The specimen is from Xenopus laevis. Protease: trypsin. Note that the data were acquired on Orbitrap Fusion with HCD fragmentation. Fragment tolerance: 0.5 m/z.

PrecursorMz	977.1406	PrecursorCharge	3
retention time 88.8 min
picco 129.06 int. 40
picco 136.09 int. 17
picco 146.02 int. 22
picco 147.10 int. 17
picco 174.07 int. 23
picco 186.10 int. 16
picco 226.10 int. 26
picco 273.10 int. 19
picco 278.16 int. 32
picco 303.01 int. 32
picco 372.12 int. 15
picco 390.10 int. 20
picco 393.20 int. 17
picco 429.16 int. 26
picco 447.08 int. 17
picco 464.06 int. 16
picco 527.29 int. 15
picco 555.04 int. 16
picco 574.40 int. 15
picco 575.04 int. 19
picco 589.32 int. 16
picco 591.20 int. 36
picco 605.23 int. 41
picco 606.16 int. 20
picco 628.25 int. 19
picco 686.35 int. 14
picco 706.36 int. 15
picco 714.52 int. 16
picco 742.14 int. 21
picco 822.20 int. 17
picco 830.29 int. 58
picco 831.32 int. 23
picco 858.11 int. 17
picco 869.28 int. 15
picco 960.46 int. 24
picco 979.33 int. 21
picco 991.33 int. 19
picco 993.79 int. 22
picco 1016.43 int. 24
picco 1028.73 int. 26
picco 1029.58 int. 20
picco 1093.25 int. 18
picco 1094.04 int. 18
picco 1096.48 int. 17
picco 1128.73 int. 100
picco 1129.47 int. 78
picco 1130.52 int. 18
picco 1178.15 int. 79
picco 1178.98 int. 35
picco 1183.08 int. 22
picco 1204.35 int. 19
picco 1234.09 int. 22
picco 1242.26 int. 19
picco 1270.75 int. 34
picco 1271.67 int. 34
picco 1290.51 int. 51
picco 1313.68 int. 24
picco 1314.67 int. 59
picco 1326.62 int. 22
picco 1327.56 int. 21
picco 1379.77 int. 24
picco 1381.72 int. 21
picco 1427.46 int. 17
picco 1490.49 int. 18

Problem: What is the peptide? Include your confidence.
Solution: (ac)-MESGQVAEFRPVELGGQELPKPDDMK - confident

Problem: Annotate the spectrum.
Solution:
| m/z | ion |
|---|---|
| 129.06 | y1-H2O+ |
| 146.02 | a1+ |
| 147.10 | y1+ |
| 174.07 | b1+ |
| 278.16 | y2+ |
| 303.01 | b2+ |
| 372.12 | b3-H2O+ |
| 390.10 | b3+ |
| 393.20 | y3+ |
| 429.16 | b4-H2O+ |
| 447.08 | b4+ |
| 589.32 | b10++ |
| 605.23 | y5+ |
| 606.16 | y5+ iso1 |
| 686.35 | y18+++ |
| 714.52 | y13++ |
| 830.29 | y7+ |
| 831.32 | y7+ iso1 |
| 1028.73 | y18++ |
| 1093.25 | y19++ |
| 1128.73 | y20++ |
| 1178.15 | y21++ |
| 1242.26 | y22++ |
| 1270.75 | y23++ |
| 1314.67 | y12+ |
| 1326.62 | b24++ |

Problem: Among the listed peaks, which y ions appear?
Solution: y1, y2, y3, y5, y7, y12, y13, y18, y19, y20, y21, y22 and y23.

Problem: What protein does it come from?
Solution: HSac2 domain-containing protein (XELAEV_18029605mg, A0A974CSD8), residues 1 to 26.